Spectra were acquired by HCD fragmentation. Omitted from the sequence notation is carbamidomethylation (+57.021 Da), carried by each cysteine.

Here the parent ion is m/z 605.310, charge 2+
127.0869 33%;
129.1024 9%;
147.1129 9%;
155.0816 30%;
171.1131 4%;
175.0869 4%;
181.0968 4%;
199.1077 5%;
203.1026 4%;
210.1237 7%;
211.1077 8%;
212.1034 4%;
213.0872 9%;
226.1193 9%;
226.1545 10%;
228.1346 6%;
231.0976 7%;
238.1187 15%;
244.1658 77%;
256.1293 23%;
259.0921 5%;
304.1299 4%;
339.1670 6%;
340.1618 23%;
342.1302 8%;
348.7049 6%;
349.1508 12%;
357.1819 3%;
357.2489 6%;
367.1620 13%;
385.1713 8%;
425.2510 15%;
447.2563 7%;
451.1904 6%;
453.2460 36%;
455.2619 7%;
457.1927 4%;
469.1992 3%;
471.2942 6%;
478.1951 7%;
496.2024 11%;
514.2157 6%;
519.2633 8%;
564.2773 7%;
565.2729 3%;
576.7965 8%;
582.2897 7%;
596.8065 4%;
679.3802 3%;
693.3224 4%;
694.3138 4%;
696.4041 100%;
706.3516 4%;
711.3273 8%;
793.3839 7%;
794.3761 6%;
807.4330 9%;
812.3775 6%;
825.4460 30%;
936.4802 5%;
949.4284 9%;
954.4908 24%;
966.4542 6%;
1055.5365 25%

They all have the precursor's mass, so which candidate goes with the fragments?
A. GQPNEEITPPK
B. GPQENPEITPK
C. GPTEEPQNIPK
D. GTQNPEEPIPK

Candidate C. Totals of matched b and y ions: 4 for A, 6 for B, 15 for C and 5 for D.

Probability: 99%
What each peak is: {"a2": 127.0869, "y1-18": 129.1024, "y1": 147.1129, "b2": 155.0816, "int(PT-28)": 171.1131, "int(PT-18)": 181.0968, "int(PT)": 199.1077, "int(TE-28)": 203.1026, "int(TE-18)": 213.0872, "int(PQ)": 226.1193, "y2-18": 226.1545, "a3": 228.1346, "int(TE)": 231.0976, "b3-18": 238.1187, "y2": 244.1658, "b3": 256.1293, "int(EE)": 259.0921, "int(PQN)": 340.1618, "y6^2": 348.7049, "y3": 357.2489, "b4-18": 367.1620, "b4": 385.1713, "int(PQNI)": 453.2460, "int(PTEE)": 457.1927, "y4": 471.2942, "b5-18": 496.2024, "b5": 514.2157, "y9-18^2": 519.2633, "y10^2": 576.7965, "y6-17": 679.3802, "y6": 696.4041, "y7-18": 807.4330, "y7": 825.4460, "y8-18": 936.4802, "b9-17": 949.4284, "y8": 954.4908, "b9": 966.4542, "y9": 1055.5365}